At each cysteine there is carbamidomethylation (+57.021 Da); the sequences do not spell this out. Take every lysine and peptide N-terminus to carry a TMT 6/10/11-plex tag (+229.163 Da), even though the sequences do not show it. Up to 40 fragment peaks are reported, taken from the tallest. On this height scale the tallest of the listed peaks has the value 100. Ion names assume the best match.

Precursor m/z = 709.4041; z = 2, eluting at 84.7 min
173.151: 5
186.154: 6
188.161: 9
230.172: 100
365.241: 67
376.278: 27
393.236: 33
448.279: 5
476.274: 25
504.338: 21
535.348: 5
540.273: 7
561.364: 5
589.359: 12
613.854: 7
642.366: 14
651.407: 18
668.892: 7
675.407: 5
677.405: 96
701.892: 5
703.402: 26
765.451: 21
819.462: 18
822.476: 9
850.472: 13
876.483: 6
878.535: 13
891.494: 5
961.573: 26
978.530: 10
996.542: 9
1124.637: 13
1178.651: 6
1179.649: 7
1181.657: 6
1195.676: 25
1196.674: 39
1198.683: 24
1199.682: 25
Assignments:
y(1) +K	376.28
y(2) +Q	504.34
y(3) +F	651.41
y(4) +N	765.45
y(5) +L	878.54
b(1) +Y	393.24
b(2) +M[Oxidation]	540.27
y(6)-64	961.57
b(2)-64	476.27
b(3)-64	589.36
b(4)-64	703.40
b(5)-64	850.47
b(6)-64	978.53
a(1)	365.24
prec-64(2+)	677.41
whole tag	230.17
Peptide matches:
1. YM[Oxidation]LNFQK (0.99)
Error: +6.7 ppm; Matched intensity: 66%; Backbone bonds with an ion: 6 of 6; Protein match: Transcriptional regulator, MerR family (Dhaf_2524, B8FUD7); Taxon: Desulfitobacterium hafniense; Precursor neutral mass: 1416.794 Da

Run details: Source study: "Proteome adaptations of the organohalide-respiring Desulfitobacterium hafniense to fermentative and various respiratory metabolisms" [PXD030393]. Species: Desulfitobacterium hafniense DCB-2. Experimental condition: strain: DCB-2; material: cells; extract: OFF-Gel peptide fraction; fraction: 12. Protein digestion was performed with trypsin. The peptide ions were fragmented by HCD; the mass spectrometer was Orbitrap Fusion Lumos.